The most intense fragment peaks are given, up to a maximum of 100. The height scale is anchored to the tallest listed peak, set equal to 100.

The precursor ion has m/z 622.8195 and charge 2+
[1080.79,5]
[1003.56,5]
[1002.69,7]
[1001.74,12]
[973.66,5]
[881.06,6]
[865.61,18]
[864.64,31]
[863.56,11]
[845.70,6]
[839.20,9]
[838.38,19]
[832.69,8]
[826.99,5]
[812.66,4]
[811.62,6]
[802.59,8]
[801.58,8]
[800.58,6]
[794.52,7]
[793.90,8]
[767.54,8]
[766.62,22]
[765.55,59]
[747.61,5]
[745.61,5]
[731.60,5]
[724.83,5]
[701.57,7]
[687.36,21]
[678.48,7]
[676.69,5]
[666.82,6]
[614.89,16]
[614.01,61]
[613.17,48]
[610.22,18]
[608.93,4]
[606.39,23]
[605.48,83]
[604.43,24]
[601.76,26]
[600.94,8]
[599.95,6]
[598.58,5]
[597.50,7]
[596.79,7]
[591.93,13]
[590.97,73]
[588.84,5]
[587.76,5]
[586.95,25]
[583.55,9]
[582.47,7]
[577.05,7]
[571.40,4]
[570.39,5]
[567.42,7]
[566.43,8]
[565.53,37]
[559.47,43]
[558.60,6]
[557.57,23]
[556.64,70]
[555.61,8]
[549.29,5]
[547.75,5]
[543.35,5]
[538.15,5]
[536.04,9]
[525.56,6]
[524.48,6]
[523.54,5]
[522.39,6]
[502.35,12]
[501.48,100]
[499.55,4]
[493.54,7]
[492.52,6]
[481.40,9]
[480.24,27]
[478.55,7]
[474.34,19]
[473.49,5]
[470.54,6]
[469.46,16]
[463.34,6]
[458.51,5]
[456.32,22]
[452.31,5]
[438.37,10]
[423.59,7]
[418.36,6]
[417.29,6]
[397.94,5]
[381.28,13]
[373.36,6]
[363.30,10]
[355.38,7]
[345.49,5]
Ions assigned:
| m/z | ion |
|---|---|
| 363.30 | b3-H2O |
| 381.28 | b3 |
| 418.36 | y4 |
| 452.31 | a4 |
| 463.34 | b4-NH3 |
| 480.24 | b4 |
| 481.40 | b4 iso1 |
| 501.48 | y9 2+ |
| 549.29 | b5-H2O |
| 565.53 | y5 |
| 566.43 | y5 iso1 |
| 614.01 | parent-H2O 2+ |
| 678.48 | y6 |
| 747.61 | y7-H2O |
| 765.55 | y7 |
| 766.62 | y7 iso1 |
| 864.64 | y8 |
| 865.61 | y8 iso1 |
| 1001.74 | y9 |
| 1002.69 | y9 iso1 |
Suggested sequence: DQHVSIM[+15.9949]ASLK 99%
Mods: oxidation on M7; Molecular formula: C52H89N15O18S; Cleavages seen: 6 of 10; Taxon: Mus musculus; Precursor neutral mass: 1243.624 Da; Residues the ladder does not order: D1-Q2, A8-K11

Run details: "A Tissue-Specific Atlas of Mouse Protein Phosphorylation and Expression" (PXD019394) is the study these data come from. The sample is from Mus musculus. Conditions of this sample: run type: fraction series; material: brain; extract: whole proteome, in-gel tryptic digest; fraction: 4. Proteins were cut into peptides with trypsin. MS2 spectra: CID, acquired on LTQ Orbitrap. MS2 resolution: low (0.5 m/z tolerance).